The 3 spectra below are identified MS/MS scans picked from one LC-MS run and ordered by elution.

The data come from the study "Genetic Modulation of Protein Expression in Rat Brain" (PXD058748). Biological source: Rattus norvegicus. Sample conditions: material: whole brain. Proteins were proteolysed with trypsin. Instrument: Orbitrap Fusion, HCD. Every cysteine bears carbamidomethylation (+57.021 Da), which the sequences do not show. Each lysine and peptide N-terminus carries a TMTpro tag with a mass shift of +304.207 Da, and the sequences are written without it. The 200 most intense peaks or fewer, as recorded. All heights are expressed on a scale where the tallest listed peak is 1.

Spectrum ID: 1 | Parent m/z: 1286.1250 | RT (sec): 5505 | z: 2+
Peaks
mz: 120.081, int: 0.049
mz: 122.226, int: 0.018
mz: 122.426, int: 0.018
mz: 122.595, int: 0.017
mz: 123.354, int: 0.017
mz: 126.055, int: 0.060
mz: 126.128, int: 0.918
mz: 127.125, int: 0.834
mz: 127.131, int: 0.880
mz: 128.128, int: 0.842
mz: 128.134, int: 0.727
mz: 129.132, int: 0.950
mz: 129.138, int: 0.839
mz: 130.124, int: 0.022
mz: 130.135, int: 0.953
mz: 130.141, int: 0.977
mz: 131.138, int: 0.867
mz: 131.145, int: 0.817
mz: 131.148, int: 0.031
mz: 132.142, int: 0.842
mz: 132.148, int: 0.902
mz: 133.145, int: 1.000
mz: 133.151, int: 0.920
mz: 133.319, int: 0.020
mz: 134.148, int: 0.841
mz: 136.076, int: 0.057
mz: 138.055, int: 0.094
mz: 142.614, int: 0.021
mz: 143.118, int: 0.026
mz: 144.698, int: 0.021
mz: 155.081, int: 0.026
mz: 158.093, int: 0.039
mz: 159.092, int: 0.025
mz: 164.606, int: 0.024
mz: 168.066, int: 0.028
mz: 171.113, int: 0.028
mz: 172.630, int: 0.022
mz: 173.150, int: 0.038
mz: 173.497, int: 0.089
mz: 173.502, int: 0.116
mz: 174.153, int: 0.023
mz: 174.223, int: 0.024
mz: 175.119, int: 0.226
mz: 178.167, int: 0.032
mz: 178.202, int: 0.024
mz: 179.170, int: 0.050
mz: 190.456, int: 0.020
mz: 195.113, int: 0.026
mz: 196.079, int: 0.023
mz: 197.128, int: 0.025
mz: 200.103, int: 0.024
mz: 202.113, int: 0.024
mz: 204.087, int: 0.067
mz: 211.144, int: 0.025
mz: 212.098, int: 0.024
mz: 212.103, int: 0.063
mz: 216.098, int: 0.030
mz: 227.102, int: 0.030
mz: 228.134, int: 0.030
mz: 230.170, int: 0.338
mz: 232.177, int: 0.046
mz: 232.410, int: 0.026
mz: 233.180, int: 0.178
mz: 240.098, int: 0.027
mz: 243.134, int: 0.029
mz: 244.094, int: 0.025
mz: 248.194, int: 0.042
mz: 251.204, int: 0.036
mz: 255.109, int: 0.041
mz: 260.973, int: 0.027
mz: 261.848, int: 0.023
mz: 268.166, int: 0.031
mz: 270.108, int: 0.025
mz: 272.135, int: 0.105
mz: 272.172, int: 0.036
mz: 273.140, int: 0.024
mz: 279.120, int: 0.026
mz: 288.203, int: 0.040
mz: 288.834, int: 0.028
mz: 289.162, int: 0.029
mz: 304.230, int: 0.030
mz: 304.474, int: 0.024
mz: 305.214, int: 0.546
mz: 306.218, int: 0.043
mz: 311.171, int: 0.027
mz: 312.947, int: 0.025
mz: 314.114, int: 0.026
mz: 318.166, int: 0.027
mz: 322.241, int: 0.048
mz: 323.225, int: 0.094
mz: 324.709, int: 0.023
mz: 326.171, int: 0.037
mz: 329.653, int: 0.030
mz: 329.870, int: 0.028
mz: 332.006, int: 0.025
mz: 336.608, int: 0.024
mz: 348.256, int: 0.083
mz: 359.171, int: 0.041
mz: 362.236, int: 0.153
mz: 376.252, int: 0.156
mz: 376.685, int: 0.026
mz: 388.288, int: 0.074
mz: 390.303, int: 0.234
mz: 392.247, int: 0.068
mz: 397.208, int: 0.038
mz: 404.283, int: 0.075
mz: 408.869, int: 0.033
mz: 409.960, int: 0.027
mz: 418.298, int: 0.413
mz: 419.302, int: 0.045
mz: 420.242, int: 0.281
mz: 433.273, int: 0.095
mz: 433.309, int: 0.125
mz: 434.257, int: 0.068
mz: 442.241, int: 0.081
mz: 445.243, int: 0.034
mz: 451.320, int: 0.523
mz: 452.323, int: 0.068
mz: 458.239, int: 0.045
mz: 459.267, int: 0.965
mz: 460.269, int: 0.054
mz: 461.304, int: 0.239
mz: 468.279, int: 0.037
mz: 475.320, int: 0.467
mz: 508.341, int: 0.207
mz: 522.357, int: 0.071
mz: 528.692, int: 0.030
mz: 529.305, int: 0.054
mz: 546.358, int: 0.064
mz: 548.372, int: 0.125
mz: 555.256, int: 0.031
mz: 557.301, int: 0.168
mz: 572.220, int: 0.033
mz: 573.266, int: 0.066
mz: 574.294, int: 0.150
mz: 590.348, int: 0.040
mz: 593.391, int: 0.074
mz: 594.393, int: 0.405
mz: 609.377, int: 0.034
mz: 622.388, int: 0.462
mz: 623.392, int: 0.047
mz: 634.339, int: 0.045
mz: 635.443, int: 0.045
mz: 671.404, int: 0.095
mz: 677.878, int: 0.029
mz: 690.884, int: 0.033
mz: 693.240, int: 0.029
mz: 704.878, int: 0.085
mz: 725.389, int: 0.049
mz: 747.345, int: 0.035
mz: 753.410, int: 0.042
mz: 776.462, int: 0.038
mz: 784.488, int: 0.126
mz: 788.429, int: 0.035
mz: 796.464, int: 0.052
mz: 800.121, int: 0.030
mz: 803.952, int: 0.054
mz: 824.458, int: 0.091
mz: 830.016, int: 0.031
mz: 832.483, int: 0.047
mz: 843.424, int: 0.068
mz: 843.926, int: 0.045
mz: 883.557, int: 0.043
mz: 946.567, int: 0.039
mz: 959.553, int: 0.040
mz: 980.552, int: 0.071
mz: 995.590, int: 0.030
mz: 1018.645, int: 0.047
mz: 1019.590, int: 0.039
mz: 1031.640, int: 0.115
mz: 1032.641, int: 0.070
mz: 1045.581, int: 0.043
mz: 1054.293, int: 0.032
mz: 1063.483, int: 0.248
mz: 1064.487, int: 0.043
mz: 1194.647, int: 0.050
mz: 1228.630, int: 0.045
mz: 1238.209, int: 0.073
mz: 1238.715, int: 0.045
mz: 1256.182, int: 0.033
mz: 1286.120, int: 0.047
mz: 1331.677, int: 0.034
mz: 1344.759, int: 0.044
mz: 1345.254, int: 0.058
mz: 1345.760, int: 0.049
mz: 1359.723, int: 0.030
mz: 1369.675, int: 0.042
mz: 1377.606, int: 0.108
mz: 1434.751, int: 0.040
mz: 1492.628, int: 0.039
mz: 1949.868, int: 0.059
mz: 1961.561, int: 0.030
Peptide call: LGFPGGFVDAQDSCLEDGLNR
Conf.: confident, 99%
Bond coverage: 12 of 20
Peak labels: imm F 120.081 | reporter ion 126.128 | reporter ion 127.125 | reporter ion 127.131 | reporter ion 128.128 | reporter ion 128.134 | reporter ion 129.132 | reporter ion 129.138 | reporter ion 130.135 | reporter ion 130.141 | reporter ion 131.138 | reporter ion 131.145 | reporter ion 131.148 | reporter ion 132.142 | reporter ion 132.148 | reporter ion 133.145 | reporter ion 133.151 | reporter ion 134.148 | y1-NH3 158.093 | y1 175.119 | internal-PGG 212.103 | y2-NH3 272.135 | y2-NH3 M+1 273.140 | y2 289.162 | intact tag 305.214 | intact tag M+1 306.218 | internal-GFPG 359.171 | a1 390.303 | b1 418.298 | b1 M+1 419.302 | y4-NH3 442.241 | internal-PGGFV 458.239 | y4 459.267 | y4 M+1 460.269 | b2 475.320 | internal-PGGFVD 573.266 | y5 574.294 | a3 594.393 | b3 622.388 | b3 M+1 623.392 | b5 776.462 | b7 980.552 | y9 1063.483 | y9 M+1 1064.487 | b9 1194.647 | prec++ 1286.120 | y12 1377.606 | y13 1492.628 | y18 1949.868

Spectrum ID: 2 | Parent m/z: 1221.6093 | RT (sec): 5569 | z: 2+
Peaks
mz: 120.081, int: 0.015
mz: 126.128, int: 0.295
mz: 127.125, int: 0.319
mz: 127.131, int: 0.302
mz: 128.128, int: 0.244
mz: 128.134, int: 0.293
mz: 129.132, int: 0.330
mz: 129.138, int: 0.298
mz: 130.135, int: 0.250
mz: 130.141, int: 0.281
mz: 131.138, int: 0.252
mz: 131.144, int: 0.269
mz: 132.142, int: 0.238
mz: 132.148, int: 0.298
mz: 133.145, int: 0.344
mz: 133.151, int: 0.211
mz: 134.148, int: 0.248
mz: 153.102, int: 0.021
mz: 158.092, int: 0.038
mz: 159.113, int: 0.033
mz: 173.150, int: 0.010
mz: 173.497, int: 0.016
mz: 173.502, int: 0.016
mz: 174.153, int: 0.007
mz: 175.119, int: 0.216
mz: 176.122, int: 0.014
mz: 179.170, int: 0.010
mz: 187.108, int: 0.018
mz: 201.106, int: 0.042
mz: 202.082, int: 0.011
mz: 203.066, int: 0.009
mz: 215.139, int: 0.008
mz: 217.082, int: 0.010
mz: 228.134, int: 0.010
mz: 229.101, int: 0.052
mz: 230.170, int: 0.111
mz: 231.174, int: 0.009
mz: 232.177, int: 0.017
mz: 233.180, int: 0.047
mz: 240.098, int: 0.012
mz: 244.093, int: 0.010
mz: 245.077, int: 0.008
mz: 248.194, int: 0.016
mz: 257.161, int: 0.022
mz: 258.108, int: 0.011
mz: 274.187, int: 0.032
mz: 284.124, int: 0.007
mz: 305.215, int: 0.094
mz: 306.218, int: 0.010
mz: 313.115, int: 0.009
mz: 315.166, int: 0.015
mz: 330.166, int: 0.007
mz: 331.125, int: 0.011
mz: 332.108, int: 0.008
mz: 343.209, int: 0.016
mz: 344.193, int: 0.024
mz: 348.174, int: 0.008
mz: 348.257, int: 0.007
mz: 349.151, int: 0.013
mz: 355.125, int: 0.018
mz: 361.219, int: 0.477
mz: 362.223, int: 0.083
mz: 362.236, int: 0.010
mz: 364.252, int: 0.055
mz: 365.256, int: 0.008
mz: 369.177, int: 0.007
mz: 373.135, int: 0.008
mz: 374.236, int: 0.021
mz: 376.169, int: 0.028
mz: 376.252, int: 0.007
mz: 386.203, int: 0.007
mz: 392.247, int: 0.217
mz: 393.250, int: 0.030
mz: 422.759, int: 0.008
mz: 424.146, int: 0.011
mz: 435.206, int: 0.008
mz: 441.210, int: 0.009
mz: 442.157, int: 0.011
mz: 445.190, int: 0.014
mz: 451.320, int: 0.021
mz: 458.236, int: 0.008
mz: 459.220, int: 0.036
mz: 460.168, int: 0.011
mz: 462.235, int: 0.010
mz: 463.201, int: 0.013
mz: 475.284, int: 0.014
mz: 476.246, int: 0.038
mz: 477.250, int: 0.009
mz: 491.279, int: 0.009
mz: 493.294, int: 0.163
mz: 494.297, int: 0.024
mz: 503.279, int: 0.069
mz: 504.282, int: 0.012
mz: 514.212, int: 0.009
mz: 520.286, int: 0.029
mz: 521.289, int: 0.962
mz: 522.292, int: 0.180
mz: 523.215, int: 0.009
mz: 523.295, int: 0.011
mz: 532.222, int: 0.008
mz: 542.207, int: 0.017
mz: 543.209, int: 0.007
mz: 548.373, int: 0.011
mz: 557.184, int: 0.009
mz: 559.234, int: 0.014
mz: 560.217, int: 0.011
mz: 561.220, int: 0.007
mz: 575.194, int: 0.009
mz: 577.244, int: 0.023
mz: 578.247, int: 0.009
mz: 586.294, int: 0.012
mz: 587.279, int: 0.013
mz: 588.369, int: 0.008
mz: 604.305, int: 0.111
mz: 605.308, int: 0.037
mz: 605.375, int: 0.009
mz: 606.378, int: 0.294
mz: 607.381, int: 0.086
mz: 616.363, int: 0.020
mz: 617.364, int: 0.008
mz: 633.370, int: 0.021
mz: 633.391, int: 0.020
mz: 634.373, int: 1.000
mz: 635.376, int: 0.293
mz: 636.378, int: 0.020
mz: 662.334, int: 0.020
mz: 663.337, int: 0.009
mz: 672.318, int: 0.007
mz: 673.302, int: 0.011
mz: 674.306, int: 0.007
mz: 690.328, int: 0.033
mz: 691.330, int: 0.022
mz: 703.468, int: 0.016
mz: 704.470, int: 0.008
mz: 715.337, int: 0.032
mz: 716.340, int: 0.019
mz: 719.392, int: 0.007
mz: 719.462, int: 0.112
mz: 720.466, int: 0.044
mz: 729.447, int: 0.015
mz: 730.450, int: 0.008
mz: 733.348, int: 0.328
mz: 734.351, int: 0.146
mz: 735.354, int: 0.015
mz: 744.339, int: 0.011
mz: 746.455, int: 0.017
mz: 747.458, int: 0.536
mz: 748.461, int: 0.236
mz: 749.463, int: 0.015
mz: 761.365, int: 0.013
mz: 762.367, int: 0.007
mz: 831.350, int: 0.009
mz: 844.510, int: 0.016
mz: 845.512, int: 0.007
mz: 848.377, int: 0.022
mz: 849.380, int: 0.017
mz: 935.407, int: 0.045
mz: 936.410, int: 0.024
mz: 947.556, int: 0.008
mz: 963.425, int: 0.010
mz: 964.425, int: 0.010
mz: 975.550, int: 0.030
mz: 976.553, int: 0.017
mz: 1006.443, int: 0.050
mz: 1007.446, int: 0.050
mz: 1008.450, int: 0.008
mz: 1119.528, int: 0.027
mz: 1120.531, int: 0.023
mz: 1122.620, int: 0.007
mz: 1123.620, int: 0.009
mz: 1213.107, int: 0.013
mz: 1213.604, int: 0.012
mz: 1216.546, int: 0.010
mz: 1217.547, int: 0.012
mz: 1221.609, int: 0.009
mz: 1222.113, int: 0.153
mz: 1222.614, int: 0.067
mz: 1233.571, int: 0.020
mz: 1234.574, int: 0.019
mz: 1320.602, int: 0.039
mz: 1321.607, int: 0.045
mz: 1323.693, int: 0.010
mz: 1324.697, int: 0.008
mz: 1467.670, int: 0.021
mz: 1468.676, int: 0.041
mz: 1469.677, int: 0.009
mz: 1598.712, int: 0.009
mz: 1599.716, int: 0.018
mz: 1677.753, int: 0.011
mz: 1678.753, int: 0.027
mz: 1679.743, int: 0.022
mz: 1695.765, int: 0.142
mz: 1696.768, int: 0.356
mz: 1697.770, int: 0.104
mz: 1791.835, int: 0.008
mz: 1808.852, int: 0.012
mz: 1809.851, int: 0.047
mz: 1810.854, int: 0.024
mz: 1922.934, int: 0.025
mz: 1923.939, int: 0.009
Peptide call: SEIIPMFSNLASDEQDSVR
Conf.: confident, 99%
Bond coverage: 18 of 18
Peak labels: imm F 120.081 | reporter ion 126.128 | reporter ion 127.125 | reporter ion 127.131 | reporter ion 128.128 | reporter ion 128.134 | reporter ion 129.132 | reporter ion 129.138 | reporter ion 130.135 | reporter ion 130.141 | reporter ion 131.138 | reporter ion 131.144 | reporter ion 132.142 | reporter ion 132.148 | reporter ion 133.145 | reporter ion 133.151 | reporter ion 134.148 | y1-NH3 158.092 | internal-SV-CO 159.113 | y1 175.119 | y1 M+1 176.122 | internal-SV 187.108 | internal-PM-CO 201.106 | internal-SN 202.082 | internal-SD 203.066 | internal-DE-CO 217.082 | internal-NL 228.134 | internal-PM 229.101 | internal-EQ-H2O 240.098 | internal-QD 244.093 | internal-DE 245.077 | y2-NH3 257.161 | internal-EQ 258.108 | y2 274.187 | intact tag 305.215 | intact tag M+1 306.218 | internal-QDS-H2O 313.115 | internal-SNL 315.166 | internal-QDS 331.125 | internal-SDE 332.108 | y3-H2O 343.209 | y3-NH3 344.193 | internal-FSN 349.151 | internal-DEQ-H2O 355.125 | y3 361.219 | y3 M+1 362.223 | a1 364.252 | a1 M+1 365.256 | internal-DEQ 373.135 | internal-PMF 376.169 | internal-SNLA 386.203 | b1 392.247 | b1 M+1 393.250 | y4-H2O 458.236 | y4-NH3 459.220 | internal-SDEQ 460.168 | internal-FSNL 462.235 | internal-PMFS 463.201 | y4 476.246 | y4 M+1 477.250 | a2 493.294 | a2 M+1 494.297 | b2-H2O 503.279 | b2-H2O M+1 504.282 | b2 521.289 | b2 M+1 522.292 | b2 M+2 523.295 | internal-PMFSN 577.244 | internal-PMFSN M+1 578.247 | y5-H2O 586.294 | y5-NH3 587.279 | y5 604.305 | y5 M+1 605.308 | a3 606.378 | a3 M+1 607.381 | b3-H2O 616.363 | b3-H2O M+1 617.364 | b3 634.373 | b3 M+1 635.376 | b3 M+2 636.378 | internal-PMFSNL 690.328 | internal-PMFSNL M+1 691.330 | y6-H2O 715.337 | y6-H2O M+1 716.340 | a4 719.462 | a4 M+1 720.466 | b4-H2O 729.447 | b4-H2O M+1 730.450 | y6 733.348 | y6 M+1 734.351 | y6 M+2 735.354 | b4 747.458 | b4 M+1 748.461 | b4 M+2 749.463 | y7-NH3 831.350 | b5 844.510 | b5 M+1 845.512 | y7 848.377 | y7 M+1 849.380 | y8 935.407 | y8 M+1 936.410 | a6 947.556 | b6 975.550 | b6 M+1 976.553 | y9 1006.443 | y9 M+1 1007.446 | y9 M+2 1008.450 | y10 1119.528 | y10 M+1 1120.531 | b7 1122.620 | b7 M+1 1123.620 | prec-NH3++ 1213.107 | prec-NH3++ M+1 1213.604 | y11-NH3 1216.546 | y11-NH3 M+1 1217.547 | prec++ 1221.609 | y11 1233.571 | y11 M+1 1234.574 | y12 1320.602 | y12 M+1 1321.607 | b9 1323.693 | b9 M+1 1324.697 | y13 1467.670 | y14 1598.712 | y15-H2O 1677.753 | y15 1695.765 | y16-NH3 1791.835 | y16 1808.852

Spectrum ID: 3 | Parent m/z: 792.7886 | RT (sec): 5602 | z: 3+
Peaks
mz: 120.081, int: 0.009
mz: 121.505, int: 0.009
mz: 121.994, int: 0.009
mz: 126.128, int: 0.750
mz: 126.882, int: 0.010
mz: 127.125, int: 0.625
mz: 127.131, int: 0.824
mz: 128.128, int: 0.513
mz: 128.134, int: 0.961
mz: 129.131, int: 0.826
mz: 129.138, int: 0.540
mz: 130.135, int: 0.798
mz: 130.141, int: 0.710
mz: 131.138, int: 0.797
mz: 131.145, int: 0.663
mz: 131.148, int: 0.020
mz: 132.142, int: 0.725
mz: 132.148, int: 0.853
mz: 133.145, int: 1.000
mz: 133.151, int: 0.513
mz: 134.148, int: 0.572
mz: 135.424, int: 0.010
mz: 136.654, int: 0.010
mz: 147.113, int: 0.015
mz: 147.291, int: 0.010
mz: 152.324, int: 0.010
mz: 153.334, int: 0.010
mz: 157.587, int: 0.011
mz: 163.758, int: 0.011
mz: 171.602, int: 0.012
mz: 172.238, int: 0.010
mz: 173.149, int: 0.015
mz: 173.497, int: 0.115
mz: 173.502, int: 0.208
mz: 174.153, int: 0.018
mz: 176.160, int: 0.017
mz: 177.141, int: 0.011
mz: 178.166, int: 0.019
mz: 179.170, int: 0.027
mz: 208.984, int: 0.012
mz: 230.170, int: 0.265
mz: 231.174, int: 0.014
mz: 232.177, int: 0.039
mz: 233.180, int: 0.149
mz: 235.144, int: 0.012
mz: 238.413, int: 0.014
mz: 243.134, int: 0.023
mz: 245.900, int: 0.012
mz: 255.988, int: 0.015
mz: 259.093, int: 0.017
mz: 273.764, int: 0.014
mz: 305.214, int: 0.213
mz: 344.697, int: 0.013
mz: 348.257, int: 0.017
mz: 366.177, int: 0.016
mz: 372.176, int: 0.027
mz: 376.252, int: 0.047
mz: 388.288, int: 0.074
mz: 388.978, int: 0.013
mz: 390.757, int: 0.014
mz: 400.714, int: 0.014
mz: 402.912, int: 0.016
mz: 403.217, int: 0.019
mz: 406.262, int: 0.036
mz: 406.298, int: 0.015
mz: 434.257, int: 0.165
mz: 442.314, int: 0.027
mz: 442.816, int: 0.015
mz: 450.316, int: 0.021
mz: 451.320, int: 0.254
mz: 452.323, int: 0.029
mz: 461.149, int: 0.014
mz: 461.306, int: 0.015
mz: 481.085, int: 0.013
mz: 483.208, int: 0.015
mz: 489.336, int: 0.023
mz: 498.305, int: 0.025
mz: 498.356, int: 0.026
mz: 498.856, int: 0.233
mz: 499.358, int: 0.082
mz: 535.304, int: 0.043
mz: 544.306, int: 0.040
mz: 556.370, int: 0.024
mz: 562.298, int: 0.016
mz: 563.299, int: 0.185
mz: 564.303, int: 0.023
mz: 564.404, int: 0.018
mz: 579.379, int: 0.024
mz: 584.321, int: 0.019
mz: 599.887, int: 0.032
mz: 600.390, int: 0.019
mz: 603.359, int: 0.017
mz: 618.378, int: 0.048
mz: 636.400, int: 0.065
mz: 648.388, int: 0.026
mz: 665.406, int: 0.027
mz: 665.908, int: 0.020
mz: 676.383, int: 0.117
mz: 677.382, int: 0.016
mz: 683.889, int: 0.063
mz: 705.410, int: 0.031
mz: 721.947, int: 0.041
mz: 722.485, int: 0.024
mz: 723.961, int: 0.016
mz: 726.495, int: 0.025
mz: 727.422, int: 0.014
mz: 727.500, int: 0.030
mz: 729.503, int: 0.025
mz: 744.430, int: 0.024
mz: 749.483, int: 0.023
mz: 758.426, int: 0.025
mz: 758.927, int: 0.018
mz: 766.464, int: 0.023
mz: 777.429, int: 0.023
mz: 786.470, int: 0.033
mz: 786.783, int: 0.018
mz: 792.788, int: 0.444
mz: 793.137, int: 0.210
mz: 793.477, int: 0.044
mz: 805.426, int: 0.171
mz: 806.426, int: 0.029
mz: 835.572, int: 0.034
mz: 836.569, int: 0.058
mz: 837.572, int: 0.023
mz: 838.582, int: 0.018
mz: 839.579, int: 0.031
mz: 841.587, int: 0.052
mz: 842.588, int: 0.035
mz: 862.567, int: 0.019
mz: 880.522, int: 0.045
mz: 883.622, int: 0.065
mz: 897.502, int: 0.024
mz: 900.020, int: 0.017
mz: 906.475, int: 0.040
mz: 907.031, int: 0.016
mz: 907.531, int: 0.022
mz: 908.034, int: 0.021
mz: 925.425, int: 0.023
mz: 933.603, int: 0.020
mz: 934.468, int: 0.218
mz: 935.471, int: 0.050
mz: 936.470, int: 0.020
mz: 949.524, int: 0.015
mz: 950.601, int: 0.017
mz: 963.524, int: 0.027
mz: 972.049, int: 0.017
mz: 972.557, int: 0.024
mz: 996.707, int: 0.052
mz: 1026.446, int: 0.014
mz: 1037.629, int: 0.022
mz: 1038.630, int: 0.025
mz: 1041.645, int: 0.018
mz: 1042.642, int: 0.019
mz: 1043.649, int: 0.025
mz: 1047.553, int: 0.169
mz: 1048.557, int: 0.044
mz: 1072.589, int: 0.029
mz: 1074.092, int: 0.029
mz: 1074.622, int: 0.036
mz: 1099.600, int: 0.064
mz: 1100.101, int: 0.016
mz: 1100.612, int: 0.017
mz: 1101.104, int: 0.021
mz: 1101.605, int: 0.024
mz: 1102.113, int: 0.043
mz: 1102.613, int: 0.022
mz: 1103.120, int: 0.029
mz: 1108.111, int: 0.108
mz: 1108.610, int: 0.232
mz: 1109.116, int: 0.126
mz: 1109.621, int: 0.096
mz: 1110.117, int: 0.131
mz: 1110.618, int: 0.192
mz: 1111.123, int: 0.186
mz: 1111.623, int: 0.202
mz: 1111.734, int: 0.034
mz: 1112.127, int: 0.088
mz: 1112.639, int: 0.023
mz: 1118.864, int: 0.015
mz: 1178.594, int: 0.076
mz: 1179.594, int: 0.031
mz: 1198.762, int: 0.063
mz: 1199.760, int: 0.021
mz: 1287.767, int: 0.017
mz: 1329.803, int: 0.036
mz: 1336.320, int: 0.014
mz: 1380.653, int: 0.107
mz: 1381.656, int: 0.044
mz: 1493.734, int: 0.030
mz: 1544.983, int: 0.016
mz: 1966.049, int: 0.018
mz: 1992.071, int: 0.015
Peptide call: EELEELMSDIKK
Conf.: confident, 99%
Bond coverage: 11 of 11
Peak labels: reporter ion 126.128 | reporter ion 127.125 | reporter ion 127.131 | reporter ion 128.128 | reporter ion 128.134 | reporter ion 129.131 | reporter ion 129.138 | reporter ion 130.135 | reporter ion 130.141 | reporter ion 131.138 | reporter ion 131.145 | reporter ion 131.148 | reporter ion 132.142 | reporter ion 132.148 | reporter ion 133.145 | reporter ion 133.151 | reporter ion 134.148 | internal-EL 243.134 | internal-EE 259.093 | intact tag 305.214 | internal-ELE 372.176 | a1 406.262 | b1 434.257 | y2++ 442.314 | y2++ M+1 442.816 | y1 451.320 | y1 M+1 452.323 | y3++ 498.856 | y3++ M+1 499.358 | a2 535.304 | y4++ 556.370 | b2 563.299 | b2 M+1 564.303 | y5++ 599.887 | y5++ M+1 600.390 | a3 648.388 | y6++ 665.406 | y6++ M+1 665.908 | b3 676.383 | b3 M+1 677.382 | y7++ 721.947 | a4 777.429 | y8++ 786.470 | prec-H2O+++ 786.783 | prec+++ 792.788 | b4 805.426 | b4 M+1 806.426 | y2 883.622 | a5 906.475 | y10++ 907.531 | y10++ M+1 908.034 | b5 934.468 | b5 M+1 935.471 | b5 M+2 936.470 | b11++ 963.524 | y11++ 972.049 | y11++ M+1 972.557 | y3 996.707 | b6 1047.553 | b6 M+1 1048.557 | y4 1111.734 | b7 1178.594 | b7 M+1 1179.594 | y5 1198.762 | y5 M+1 1199.760 | y6 1329.803 | b9 1380.653 | b9 M+1 1381.656 | b10 1493.734